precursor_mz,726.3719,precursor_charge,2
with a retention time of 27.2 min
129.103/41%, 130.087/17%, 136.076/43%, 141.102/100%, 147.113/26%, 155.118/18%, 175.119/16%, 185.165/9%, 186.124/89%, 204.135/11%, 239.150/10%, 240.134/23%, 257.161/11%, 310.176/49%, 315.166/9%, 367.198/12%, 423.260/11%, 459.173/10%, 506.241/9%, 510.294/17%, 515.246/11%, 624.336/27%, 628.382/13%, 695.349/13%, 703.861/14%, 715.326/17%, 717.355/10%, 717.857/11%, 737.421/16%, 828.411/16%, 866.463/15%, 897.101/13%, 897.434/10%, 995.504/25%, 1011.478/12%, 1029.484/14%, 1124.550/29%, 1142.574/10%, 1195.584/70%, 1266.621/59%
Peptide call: [Carbamidomethyl]-KAAEEEINSLYK (80%); else K[Carbamidomethyl]AAEEEINSLYK (5%)
The doubt is over which residue is modified.
Protein's organism: Homo sapiens; Measured neutral mass: 1450.729 Da
Fragment matches (best match):
129.103 y1-H2O+
130.087 y1-NH3+
136.076 imm. Y
147.113 y1+
186.124 b1+
239.150 b2-H2O+
240.134 b2-NH3+
257.161 b2+
310.176 y2+
315.166 internal INS
423.260 y3+
459.173 internal AEEE
506.241 b9-H2O++
510.294 y4+
515.246 b9++
624.336 y5+
715.326 b6+
717.857 prec-NH3++
737.421 y6+
828.411 b7+
866.463 y7+
995.504 y8+
1011.478 b9-H2O+
1029.484 b9+
1124.550 y9+
1142.574 b10+
1195.584 y10+
1266.621 y11+

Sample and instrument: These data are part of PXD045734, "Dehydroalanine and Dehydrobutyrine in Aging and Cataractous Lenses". The biological source of the sample is Homo sapiens. Cleavage enzyme: trypsin. The instrument was Q Exactive, and the fragmentation method was HCD.